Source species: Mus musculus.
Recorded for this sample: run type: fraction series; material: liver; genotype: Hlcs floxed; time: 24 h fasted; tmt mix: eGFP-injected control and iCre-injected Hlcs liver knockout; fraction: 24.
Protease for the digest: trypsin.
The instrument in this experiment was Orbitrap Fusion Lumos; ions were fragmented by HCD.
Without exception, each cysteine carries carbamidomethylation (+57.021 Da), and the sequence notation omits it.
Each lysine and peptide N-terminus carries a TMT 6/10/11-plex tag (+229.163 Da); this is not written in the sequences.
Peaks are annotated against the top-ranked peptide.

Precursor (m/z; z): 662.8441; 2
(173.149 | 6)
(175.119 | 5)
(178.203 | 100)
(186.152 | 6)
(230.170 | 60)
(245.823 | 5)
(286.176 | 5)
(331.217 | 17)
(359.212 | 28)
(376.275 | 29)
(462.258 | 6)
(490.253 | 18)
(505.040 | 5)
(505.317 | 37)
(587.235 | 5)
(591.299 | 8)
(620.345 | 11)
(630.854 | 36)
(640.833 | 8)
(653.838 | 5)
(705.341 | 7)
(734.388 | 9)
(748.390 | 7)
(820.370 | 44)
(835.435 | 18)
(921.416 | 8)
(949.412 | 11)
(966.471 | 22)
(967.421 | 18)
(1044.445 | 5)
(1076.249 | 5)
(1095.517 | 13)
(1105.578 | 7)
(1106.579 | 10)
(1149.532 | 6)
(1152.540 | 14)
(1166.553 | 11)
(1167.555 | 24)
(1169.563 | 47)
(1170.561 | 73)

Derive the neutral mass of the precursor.
1323.674 Da, where the mass equals 2 times (m/z − 1.00728).

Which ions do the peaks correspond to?
whole tag 230.17
b5 820.37
y2 505.32
y1 376.28
b1 359.21
y6 966.47
b2 490.25
y5 835.44
a1 331.22
b6 949.41
y3 620.35
y4 734.39
b3 591.30
a6 921.42
b4 705.34
a2 462.26
precursor-H2O^2+ 653.84

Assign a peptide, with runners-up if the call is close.
1. EMTNDEK: 0.99

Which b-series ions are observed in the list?
b1, b2, b3, b4, b5 and b6.